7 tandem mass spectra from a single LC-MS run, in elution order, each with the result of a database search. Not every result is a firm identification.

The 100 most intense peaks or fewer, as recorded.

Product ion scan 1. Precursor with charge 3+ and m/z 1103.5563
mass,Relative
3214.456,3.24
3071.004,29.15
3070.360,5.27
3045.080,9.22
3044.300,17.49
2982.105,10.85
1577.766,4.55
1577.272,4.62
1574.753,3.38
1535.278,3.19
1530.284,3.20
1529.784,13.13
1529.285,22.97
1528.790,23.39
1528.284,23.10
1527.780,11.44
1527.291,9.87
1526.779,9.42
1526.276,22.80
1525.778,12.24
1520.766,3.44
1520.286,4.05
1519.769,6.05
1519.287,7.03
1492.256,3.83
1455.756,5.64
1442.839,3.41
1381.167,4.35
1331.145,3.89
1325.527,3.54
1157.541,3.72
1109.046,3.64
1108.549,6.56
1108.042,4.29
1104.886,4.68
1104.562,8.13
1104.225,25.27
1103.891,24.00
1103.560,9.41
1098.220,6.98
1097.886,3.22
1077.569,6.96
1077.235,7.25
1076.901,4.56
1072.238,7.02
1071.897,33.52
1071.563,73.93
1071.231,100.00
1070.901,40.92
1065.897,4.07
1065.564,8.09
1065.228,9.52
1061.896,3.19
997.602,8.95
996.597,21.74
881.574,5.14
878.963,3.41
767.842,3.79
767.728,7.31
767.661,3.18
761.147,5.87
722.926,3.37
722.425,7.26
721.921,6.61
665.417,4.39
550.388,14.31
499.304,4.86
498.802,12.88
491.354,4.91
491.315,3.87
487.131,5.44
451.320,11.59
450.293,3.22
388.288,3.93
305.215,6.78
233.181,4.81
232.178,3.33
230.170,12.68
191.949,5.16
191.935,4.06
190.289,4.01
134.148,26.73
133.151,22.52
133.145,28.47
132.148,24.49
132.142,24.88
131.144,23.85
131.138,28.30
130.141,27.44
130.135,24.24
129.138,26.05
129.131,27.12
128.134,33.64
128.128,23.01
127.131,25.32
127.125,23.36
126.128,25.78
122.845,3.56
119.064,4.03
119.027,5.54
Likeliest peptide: [TMTpro]-SGK[TMTpro]N[Deamidated]S[Phospho]QEDSEDSEEK[TMTpro]DVK[TMTpro] [90%]
PTMs: a TMTpro tag on the N-terminus, a TMTpro tag on K3, deamidation on N4, phosphorylation on S5, a TMTpro tag on K15 and a TMTpro tag on K18
Molecular formula: C110[13C]28H227N26[15N]8O55P
Calculated monoisotopic mass: 3307.6451 Da
Bonds covered: 6 of 17
Residues whose order the peaks leave open: S1-K3, S5-D11, S12-K15
Identified fragments: 126.128 tag reporter | 127.125 tag reporter | 127.131 tag reporter | 128.128 tag reporter | 128.134 tag reporter | 129.131 tag reporter | 129.138 tag reporter | 130.135 tag reporter | 130.141 tag reporter | 131.138 tag reporter | 131.144 tag reporter | 132.142 tag reporter | 132.148 tag reporter | 133.145 tag reporter | 133.151 tag reporter | 134.148 tag reporter | 305.215 intact tag | 451.320 y_1 | 498.802 b_4^2 | 499.304 b_4^2 isotope | 550.388 y_2 | 665.417 y_3 | 721.921 y_7^2 | 722.425 y_7^2 isotope | 722.926 y_7^2 2nd isotope | 878.963 y_10-NH3^2 | 881.574 b_3 | 996.597 b_4 | 997.602 b_4 isotope | 1070.901 prec-H3PO4^3 | 1071.231 prec-H3PO4^3 isotope | 1071.563 prec-H3PO4^3 2nd isotope | 1071.897 prec-H3PO4^3 3rd isotope | 1103.560 prec^3 | 1103.891 prec^3 isotope | 1104.225 prec^3 2nd isotope | 1104.562 prec^3 3rd isotope | 1108.042 y_14-H3PO4^2 | 1108.549 y_14-H3PO4^2 isotope | 1109.046 y_14-H3PO4^2 2nd isotope | 1331.145 b_16-H3PO4^2 | 1442.839 y_7

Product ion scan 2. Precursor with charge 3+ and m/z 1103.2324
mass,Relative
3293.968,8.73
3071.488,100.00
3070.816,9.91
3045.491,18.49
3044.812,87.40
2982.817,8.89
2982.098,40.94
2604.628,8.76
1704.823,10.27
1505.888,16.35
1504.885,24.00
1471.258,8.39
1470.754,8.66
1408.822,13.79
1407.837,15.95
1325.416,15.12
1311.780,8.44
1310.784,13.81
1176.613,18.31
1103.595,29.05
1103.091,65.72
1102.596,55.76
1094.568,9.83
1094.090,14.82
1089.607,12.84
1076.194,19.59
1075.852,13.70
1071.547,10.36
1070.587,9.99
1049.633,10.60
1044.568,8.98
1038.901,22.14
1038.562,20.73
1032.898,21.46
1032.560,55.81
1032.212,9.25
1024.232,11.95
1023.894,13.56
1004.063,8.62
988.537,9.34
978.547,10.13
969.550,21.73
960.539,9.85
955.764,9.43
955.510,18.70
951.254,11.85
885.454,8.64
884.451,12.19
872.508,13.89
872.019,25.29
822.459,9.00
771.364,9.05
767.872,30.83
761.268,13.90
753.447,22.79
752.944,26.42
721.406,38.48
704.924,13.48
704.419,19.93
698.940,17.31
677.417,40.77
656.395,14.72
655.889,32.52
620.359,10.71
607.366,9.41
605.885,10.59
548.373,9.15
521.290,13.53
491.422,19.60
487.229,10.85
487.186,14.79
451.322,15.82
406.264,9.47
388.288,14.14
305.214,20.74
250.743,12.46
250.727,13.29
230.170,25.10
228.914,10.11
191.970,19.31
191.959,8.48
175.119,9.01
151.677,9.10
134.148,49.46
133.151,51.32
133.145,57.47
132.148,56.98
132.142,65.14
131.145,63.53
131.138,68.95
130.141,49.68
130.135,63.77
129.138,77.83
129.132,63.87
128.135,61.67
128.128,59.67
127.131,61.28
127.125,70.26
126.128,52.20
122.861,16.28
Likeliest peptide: [TMTpro]-GS[Phospho]LEITESQSADAEPPPPPK[TMTpro]PDLSR with an M+1 precursor [90%]
PTMs: a TMTpro tag on the N-terminus, phosphorylation on S2 and a TMTpro tag on K20
Molecular formula: C128[13C]14H231N32[15N]4O51P
Calculated monoisotopic mass: 3305.6678 Da
Bonds covered: 7 of 24
Residues whose order the peaks leave open: G1-E4, T6-E14, P18-S24
Identified fragments: 126.128 tag reporter | 127.125 tag reporter | 127.131 tag reporter | 128.128 tag reporter | 128.135 tag reporter | 129.132 tag reporter | 129.138 tag reporter | 130.135 tag reporter | 130.141 tag reporter | 131.138 tag reporter | 131.145 tag reporter | 132.142 tag reporter | 132.148 tag reporter | 133.145 tag reporter | 133.151 tag reporter | 134.148 tag reporter | 175.119 y_1 | 305.214 intact tag | 607.366 y_8^2 | 655.889 y_9^2 | 656.395 y_9^2 isotope | 704.419 y_10^2 | 704.924 y_10^2 isotope | 752.944 y_11^2 | 753.447 y_11^2 isotope | 771.364 b_4 | 884.451 b_5 | 885.454 b_5 isotope | 1044.568 y_17-H2O^2 | 1310.784 y_9 | 1311.780 y_9 isotope | 1407.837 y_10 | 1504.885 y_11 | 1505.888 y_11 isotope | 1704.823 b_14-H3PO4

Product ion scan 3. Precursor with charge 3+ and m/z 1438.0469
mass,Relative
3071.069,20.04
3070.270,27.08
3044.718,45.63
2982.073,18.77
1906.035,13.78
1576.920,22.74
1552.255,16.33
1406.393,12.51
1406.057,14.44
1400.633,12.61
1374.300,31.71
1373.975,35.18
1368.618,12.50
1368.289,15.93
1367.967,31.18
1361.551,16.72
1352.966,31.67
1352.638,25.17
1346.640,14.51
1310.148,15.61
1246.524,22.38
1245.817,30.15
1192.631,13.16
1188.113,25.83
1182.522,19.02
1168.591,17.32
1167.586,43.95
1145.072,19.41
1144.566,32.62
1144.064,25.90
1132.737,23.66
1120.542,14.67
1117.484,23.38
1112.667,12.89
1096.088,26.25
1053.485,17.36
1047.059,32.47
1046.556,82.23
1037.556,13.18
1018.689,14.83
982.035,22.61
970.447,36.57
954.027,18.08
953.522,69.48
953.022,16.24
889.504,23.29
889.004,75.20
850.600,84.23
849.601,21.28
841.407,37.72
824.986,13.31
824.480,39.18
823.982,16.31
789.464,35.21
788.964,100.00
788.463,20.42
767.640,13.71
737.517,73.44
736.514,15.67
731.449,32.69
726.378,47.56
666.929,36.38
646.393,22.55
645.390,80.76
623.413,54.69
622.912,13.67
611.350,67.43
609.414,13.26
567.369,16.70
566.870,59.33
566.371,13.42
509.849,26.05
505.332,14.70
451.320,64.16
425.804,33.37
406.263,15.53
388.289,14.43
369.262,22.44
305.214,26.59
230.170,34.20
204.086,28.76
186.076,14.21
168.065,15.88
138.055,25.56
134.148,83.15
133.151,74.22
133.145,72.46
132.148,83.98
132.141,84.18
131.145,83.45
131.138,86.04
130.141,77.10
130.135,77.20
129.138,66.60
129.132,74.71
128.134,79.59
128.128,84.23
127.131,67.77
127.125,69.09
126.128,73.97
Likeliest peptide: [TMTpro]-TVGT[Phospho]PIASVPGSTN[Deamidated]TGTVPGSEK[TMTpro]DSDPMETEEK[TMTpro] [70%]; alternatively [TMTpro]-TVGT[Phospho]PIASVPGSTNTGTVPGSEK[TMTpro]DSDPMETEEK[TMTpro] with an M+1 precursor [15%]
Identified fragments under the best match: 126.128 tag reporter | 127.125 tag reporter | 127.131 tag reporter | 128.128 tag reporter | 128.134 tag reporter | 129.132 tag reporter | 129.138 tag reporter | 130.135 tag reporter | 130.141 tag reporter | 131.138 tag reporter | 131.145 tag reporter | 132.141 tag reporter | 132.148 tag reporter | 133.145 tag reporter | 133.151 tag reporter | 134.148 tag reporter | 305.214 intact tag | 406.263 b_1 | 451.320 y_1 | 505.332 b_2 | 645.390 b_4-H3PO4 | 646.393 b_4-H3PO4 isotope | 1112.667 b_9-H3PO4 | 1144.064 y_15^2 | 1144.566 y_15^2 isotope | 1145.072 y_15^2 2nd isotope | 1167.586 y_7 | 1168.591 y_7 isotope | 1192.631 b_9-H2O

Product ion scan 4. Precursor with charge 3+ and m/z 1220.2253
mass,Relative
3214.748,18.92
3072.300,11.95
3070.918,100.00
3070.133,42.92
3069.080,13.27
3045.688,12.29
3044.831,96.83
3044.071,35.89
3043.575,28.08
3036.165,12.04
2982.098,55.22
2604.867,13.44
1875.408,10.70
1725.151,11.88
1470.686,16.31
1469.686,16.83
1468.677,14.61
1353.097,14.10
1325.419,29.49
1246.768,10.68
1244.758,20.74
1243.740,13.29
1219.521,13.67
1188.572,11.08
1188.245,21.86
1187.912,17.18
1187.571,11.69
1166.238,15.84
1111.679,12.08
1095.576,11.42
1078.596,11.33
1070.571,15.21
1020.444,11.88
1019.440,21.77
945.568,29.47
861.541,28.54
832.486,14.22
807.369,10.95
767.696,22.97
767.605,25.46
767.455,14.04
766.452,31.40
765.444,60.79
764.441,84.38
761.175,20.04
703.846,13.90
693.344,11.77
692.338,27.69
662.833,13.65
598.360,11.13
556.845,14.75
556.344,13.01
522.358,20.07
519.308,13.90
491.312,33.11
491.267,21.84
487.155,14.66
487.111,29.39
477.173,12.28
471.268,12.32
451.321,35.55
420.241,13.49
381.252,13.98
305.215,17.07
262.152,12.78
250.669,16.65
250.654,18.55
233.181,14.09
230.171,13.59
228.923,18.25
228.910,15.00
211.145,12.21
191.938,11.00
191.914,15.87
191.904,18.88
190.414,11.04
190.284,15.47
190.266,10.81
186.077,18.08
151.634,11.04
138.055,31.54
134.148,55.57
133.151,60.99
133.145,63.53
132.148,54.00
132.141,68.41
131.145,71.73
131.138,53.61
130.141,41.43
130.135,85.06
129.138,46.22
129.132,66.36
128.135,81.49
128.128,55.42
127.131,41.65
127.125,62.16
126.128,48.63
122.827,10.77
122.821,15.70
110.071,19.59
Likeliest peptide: [TMTpro]-SQLQALHIGM[Oxidation]DS[Phospho]SSIGSGPGDAEPDDGFPESR with an M+1 precursor [15%]; alternatively [TMTpro]-SQLQALHIGM[Oxidation]DSSSIGS[Phospho]GPGDAEPDDGFPESR with an M+1 precursor [15%]; alternatively [TMTpro]-SQLQALHIGM[Oxidation]DSS[Phospho]SIGSGPGDAEPDDGFPESR with an M+1 precursor [15%]; alternatively [TMTpro]-SQLQALHIGM[Oxidation]DSSS[Phospho]IGSGPGDAEPDDGFPESR with an M+1 precursor [10%]
Identified fragments under the best match: 110.071 imm(H) | 126.128 tag reporter | 127.125 tag reporter | 127.131 tag reporter | 128.128 tag reporter | 128.135 tag reporter | 129.132 tag reporter | 129.138 tag reporter | 130.135 tag reporter | 130.141 tag reporter | 131.138 tag reporter | 131.145 tag reporter | 132.141 tag reporter | 132.148 tag reporter | 133.145 tag reporter | 133.151 tag reporter | 134.148 tag reporter | 262.152 y_2 | 305.215 intact tag | 598.360 b_8^2 | 692.338 y_6 | 693.344 y_6 isotope | 807.369 y_7 | 832.486 b_5 | 945.568 b_6 | 1019.440 y_9 | 1020.444 y_9 isotope

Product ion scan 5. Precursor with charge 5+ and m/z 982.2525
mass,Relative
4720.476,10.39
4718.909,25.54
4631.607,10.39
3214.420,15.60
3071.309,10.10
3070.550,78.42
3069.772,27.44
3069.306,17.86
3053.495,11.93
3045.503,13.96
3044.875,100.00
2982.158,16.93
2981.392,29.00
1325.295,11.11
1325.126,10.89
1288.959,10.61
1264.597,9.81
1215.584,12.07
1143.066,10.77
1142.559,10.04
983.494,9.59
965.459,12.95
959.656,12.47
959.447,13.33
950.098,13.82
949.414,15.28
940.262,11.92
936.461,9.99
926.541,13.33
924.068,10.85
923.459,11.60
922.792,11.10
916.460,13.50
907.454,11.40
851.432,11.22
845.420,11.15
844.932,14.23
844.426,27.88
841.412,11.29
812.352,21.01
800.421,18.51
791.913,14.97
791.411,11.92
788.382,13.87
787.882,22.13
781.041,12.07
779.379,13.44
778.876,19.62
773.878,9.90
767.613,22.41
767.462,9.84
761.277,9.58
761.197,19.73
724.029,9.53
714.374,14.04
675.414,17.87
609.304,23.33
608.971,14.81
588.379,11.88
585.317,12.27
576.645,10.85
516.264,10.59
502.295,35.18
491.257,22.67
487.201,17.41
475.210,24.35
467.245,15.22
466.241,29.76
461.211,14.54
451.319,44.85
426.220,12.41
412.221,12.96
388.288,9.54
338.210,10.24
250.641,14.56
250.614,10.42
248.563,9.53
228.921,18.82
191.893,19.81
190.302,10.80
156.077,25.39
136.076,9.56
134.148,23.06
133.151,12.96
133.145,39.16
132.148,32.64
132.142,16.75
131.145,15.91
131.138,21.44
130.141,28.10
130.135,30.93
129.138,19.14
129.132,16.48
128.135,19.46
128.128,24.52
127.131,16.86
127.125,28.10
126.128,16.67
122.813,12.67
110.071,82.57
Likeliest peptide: [TMTpro]-QS[Phospho]PDHPTLGASVLHITENGPTEVDYS[Phospho]PSDIQDS[Phospho]SLSHK[TMTpro] [65%]; alternatively [TMTpro]-QS[Phospho]PDHPT[Phospho]LGASVLHITENGPTEVDYSPSDIQDS[Phospho]SLSHK[TMTpro] [10%]
Identified fragments under the best match: 110.071 imm(H) | 126.128 tag reporter | 127.125 tag reporter | 127.131 tag reporter | 128.128 tag reporter | 128.135 tag reporter | 129.132 tag reporter | 129.138 tag reporter | 130.135 tag reporter | 130.141 tag reporter | 131.138 tag reporter | 131.145 tag reporter | 132.142 tag reporter | 132.148 tag reporter | 133.145 tag reporter | 133.151 tag reporter | 134.148 tag reporter | 136.076 imm(Y) | 338.210 y_3^2 | 426.220 b_5-H3PO4^2 | 451.319 y_1 | 475.210 b_5^2 | 502.295 b_2-H3PO4 | 588.379 y_2 | 608.971 b_14^3 | 609.304 b_14^3 isotope | 675.414 y_3 | 714.374 b_4-H3PO4 | 778.876 b_12-H2O^2 | 779.379 b_12-H2O^2 isotope | 787.882 b_12^2 | 788.382 b_12^2 isotope | 800.421 y_12-H3PO4^2 | 812.352 b_4 | 844.426 b_13^2 | 844.932 b_13^2 isotope | 851.432 b_5-H3PO4 | 949.414 b_5 | 965.459 y_14-H3PO4^2 | 1325.126 b_22-NH3^2

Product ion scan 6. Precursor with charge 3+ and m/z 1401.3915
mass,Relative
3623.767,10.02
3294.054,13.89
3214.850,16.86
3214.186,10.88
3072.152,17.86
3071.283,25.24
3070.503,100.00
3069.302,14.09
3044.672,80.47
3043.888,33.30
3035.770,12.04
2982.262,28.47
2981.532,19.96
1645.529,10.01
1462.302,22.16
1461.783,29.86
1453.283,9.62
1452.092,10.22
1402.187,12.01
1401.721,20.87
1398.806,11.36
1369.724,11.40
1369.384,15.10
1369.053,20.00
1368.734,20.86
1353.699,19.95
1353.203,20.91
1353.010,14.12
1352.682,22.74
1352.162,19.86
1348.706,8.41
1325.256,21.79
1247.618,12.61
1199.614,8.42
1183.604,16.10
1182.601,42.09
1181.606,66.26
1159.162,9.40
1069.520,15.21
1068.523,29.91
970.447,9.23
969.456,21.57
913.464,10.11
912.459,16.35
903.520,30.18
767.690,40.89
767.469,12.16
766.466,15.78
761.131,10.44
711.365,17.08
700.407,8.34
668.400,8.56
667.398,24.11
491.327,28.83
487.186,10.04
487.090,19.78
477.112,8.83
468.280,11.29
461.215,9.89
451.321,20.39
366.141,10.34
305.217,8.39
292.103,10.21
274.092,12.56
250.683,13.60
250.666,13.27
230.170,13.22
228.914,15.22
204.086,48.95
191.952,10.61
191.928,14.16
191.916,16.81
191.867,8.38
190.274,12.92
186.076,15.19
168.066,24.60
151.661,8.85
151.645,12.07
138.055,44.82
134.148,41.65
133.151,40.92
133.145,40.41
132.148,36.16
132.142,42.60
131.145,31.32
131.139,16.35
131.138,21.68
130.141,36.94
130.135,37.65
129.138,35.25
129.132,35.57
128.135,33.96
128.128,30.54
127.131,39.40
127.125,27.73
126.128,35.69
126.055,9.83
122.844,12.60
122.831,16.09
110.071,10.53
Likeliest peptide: [TMTpro]-YQDEEVLPPEHIS[Phospho]PQVTNEVLGPELVHVSEK[TMTpro] with an M+2 precursor [80%]; alternatively [TMTpro]-YQDEEVLPPEHIS[Phospho]PQVTN[Deamidated]EVLGPELVHVSEK[TMTpro] with an M+1 precursor [5%]
Identified fragments under the best match: 110.071 imm(H) | 126.128 tag reporter | 127.125 tag reporter | 127.131 tag reporter | 128.128 tag reporter | 128.135 tag reporter | 129.132 tag reporter | 129.138 tag reporter | 130.135 tag reporter | 130.141 tag reporter | 131.138 tag reporter | 131.139 tag reporter | 131.145 tag reporter | 132.142 tag reporter | 132.148 tag reporter | 133.145 tag reporter | 133.151 tag reporter | 134.148 tag reporter | 305.217 intact tag | 451.321 y_1 | 461.215 PPEH internal | 468.280 b_1 | 667.398 y_3 | 668.400 y_3 isotope | 711.365 b_3 | 766.466 y_4 | 767.469 y_4 isotope | 903.520 y_5 | 912.459 b_13-H3PO4^2 | 969.456 b_5 | 1068.523 b_6 | 1069.520 b_6 isotope | 1181.606 b_7 | 1182.601 b_7 isotope | 1183.604 b_7 2nd isotope | 1348.706 y_21^2 | 1398.806 y_10

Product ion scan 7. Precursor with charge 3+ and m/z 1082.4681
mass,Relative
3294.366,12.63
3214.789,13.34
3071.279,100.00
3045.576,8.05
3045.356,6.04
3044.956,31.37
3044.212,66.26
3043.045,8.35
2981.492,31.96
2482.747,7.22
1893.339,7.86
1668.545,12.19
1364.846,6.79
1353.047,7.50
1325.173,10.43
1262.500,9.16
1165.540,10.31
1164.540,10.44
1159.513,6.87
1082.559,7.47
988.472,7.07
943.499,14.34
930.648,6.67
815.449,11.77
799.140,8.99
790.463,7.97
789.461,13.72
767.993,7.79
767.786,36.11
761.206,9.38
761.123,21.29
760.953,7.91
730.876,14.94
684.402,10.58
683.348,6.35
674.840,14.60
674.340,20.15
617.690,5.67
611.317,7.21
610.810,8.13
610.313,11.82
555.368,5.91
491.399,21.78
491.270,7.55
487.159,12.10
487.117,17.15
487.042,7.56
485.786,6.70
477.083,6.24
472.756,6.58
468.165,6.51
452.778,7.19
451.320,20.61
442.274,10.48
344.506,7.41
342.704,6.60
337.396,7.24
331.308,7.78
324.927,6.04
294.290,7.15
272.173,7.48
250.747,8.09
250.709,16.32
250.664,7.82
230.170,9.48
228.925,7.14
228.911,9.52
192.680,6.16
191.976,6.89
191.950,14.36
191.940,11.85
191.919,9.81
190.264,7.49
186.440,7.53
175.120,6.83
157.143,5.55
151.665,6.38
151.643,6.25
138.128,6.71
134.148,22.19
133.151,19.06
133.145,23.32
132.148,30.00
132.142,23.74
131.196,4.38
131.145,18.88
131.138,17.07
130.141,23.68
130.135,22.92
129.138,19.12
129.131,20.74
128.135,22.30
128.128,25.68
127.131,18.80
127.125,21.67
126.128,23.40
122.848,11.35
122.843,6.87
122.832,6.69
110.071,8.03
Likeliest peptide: [TMTpro]-HLEMQFEQLQQAPAS[Phospho]EDS[Phospho]LS[Phospho]AEGR [50%]
Identified fragments: 110.071 imm(H) | 126.128 tag reporter | 127.125 tag reporter | 127.131 tag reporter | 128.128 tag reporter | 128.135 tag reporter | 129.131 tag reporter | 129.138 tag reporter | 130.135 tag reporter | 130.141 tag reporter | 131.138 tag reporter | 131.145 tag reporter | 132.142 tag reporter | 132.148 tag reporter | 133.145 tag reporter | 133.151 tag reporter | 134.148 tag reporter | 175.120 y_1 | 342.704 b_3^2 | 442.274 b_1 | 555.368 b_2 | 610.313 b_7^2 | 610.810 b_7^2 isotope | 611.317 b_7^2 2nd isotope | 674.340 b_8^2 | 674.840 b_8^2 isotope | 684.402 b_3 | 730.876 b_9^2 | 815.449 b_4 | 943.499 b_5 | 3071.279 b_23

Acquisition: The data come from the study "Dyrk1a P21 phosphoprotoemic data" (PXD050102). The specimen is from Mus musculus. The sample: material: whole brain; time: postnatal day 21; extract: phosphopeptide immunoaffinity enrichment. Proteins were digested with trypsin. Instrument and fragmentation method: Orbitrap Fusion, HCD.